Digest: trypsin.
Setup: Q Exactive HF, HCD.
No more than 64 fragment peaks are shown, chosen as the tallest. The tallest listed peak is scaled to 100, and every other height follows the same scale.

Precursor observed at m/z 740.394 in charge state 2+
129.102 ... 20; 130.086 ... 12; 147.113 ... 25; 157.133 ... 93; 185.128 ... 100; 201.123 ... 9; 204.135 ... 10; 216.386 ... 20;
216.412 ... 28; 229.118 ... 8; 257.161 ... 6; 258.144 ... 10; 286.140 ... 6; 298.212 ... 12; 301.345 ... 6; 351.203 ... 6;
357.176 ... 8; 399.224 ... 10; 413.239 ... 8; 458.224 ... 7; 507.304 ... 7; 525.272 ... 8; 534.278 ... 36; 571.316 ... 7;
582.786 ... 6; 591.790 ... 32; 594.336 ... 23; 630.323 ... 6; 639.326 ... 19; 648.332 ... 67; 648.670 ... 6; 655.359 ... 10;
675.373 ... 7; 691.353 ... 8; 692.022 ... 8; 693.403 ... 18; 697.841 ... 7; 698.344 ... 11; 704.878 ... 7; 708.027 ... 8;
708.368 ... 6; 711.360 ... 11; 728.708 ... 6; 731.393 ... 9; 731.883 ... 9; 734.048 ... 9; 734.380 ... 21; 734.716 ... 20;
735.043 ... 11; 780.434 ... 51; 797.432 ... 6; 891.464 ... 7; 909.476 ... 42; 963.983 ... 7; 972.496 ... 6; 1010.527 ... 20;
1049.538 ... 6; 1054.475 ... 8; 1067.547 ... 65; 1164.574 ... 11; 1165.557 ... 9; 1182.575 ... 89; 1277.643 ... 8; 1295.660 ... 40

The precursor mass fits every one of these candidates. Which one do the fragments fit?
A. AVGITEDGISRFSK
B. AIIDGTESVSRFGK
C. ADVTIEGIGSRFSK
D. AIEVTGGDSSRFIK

B
Count of matched b and y ions: 4 for A, 19 for B, 3 for C and 10 for D.

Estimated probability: 0.99
Peak identities: 147.113: y1+, 204.135: y2+, 351.203: y3+, 507.304: y4+, 594.336: y5+, 693.403: y6+, 780.434: y7+, 909.476: y8+, 1010.527: y9+, 1067.547: y10+, 534.278: y10++, 1182.575: y11+, 591.790: y11++, 1295.660: y12+, 648.332: y12++, 704.878: y13++, 185.128: b2+, 298.212: b3+, 413.239: b4+, 129.102: y1-H2O+, 130.086: y1-NH3+, 891.464: y8-H2O+, 1049.538: y10-H2O+, 525.272: y10-H2O++, 1164.574: y11-H2O+, 1165.557: y11-NH3+, 582.786: y11-H2O++, 1277.643: y12-H2O+, 639.326: y12-H2O++, 630.323: b12-NH3++, 157.133: a2+, 731.393: precursor-H2O++, 731.883: precursor-NH3++, 201.123: ID-CO internal, 229.118: ID internal, 286.140: IDG internal, 399.224: IIDG internal